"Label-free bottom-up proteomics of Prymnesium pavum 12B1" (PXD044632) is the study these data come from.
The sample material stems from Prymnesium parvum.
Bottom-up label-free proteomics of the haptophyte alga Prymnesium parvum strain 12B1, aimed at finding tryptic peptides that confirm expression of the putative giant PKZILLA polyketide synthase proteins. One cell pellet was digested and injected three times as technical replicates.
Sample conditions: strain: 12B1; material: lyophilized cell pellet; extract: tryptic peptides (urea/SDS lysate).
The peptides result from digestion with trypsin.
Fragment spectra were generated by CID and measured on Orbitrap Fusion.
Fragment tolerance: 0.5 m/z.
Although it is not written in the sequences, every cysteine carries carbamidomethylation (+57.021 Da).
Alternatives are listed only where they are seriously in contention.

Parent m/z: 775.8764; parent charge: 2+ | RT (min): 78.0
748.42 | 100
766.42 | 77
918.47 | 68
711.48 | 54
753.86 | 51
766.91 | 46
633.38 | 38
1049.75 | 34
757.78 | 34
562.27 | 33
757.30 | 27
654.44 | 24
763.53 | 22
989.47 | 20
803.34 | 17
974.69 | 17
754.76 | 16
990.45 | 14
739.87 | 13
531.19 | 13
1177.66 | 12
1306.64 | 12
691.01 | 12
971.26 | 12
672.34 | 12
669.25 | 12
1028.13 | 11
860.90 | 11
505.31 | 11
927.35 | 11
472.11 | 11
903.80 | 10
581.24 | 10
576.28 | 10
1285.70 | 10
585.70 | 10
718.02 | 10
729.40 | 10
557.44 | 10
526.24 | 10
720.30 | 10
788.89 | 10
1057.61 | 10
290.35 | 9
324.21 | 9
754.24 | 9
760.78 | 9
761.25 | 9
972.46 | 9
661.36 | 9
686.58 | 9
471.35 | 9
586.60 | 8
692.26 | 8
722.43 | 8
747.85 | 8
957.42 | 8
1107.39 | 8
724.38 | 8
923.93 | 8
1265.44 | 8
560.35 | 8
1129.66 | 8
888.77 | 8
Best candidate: LMEQMGLGEGSGLTK
Posterior probability: 99%
Modifications: none
Molecular formula: C64H111N17O23S2
Precursor error: -6.3 ppm
Intensity explained: 40%
Bond coverage: 7 of 14
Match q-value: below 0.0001
From protein: Signal recognition particle SRP54 subunit M-domain domain-containing protein (AB1Y20_005042, A0AB34J5D7)
Precursor neutral mass: 1549.738 Da
Residues the ladder does not order: L1-M2, G6-L7, G8-E9, S11-K15
Fragment assignments: 505.31 is y5 | 562.27 is y6 | 748.42 is y8 | 918.47 is y10 | 1049.75 is y11 | 1177.66 is y12 | 1306.64 is y13 | 633.38 is b5 | 803.34 is b7 | 989.47 is b9 | 672.34 is b6-H2O | 1285.70 is b13-H2O | 766.42 is precursor-H2O^2 | 990.45 is b9 13C